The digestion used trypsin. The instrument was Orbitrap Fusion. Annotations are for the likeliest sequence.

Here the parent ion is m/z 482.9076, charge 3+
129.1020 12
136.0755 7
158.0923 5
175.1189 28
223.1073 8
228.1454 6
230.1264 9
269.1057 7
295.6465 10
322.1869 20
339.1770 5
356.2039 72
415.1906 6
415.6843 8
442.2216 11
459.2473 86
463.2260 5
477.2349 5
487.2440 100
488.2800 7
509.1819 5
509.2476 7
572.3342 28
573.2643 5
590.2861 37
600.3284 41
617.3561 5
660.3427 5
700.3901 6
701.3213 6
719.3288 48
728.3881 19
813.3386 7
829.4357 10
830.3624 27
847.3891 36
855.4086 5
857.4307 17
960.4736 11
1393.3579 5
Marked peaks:
175.1189	y1
322.1869	y2
459.2473	y3
230.1264	y3(2+)
590.2861	y4
295.6465	y4(2+)
719.3288	y5
847.3891	y6
960.4736	y7
228.1454	b2
356.2039	b3
487.2440	b4
600.3284	b5
728.3881	b6
857.4307	b7
158.0923	y1-NH3
442.2216	y3-NH3
573.2643	y4-NH3
701.3213	y5-H2O
830.3624	y6-NH3
415.1906	y6-H2O(2+)
415.6843	y6-NH3(2+)
339.1770	b3-NH3
572.3342	a5
700.3901	a6
829.4357	a7
477.2349	precursor-NH3(3+)
269.1057	int. MH
Potential peptides: {"RAQMLQEMHFR": "near certain, 99%"}
Chemical formula: C61H99N21O16S2
Monoisotopic mass: 1445.7020 Da
Explained intensity: 89%
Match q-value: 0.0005
Order not fixed by the main ion series: R1-A2